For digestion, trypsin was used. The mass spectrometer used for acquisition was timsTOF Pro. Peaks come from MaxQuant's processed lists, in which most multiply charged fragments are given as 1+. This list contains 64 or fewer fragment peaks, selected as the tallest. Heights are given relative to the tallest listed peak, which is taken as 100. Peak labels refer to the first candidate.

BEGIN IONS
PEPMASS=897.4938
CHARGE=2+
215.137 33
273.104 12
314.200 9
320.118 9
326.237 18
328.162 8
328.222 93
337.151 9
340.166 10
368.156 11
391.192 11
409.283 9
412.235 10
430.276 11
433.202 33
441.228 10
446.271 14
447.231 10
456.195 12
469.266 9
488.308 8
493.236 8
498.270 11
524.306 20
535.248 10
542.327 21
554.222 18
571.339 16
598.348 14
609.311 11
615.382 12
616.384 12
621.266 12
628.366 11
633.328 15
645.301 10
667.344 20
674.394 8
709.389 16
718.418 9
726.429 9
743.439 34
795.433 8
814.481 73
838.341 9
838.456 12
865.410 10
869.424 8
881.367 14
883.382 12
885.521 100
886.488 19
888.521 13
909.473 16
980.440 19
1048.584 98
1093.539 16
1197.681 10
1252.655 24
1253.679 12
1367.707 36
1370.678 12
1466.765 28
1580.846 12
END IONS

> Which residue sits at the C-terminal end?
Residue: lysine (K).

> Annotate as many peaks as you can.
615.382 y_5+, 743.439 y_6+ +Q, 814.481 y_7+ +A, 885.521 y_8+ +A, 1048.584 y_9+ +Y, 1252.655 y_11+ +GF, 1367.707 y_12+ +D, 1466.765 y_13+ +V, 215.137 b_2+ +TL, 328.222 b_3+ +L, 542.327 b_5+ +VD, 909.473 b_8+ +GFY, 598.348 y_5-NH3+, 726.429 y_6-NH3+, 838.456 y_15-NH3++, 409.283 b_4-H2O+, 524.306 b_5-H2O+, 328.162 internal AQQ

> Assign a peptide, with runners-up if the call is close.
1) TLLVDGFYAAQQVLQK	99%

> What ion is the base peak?
m/z 885.521 is identified as y_8+, representing the last 8 residues (AAQQVLQK), charge 1+.

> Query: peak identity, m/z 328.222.
m/z 328.222 is labelled b_3+, which refers to the first 3 residues (TLL), charge 1+.

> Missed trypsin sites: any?
Missed sites: 0.

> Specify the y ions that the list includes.
y5, y6, y7, y8, y9, y11, y12 and y13.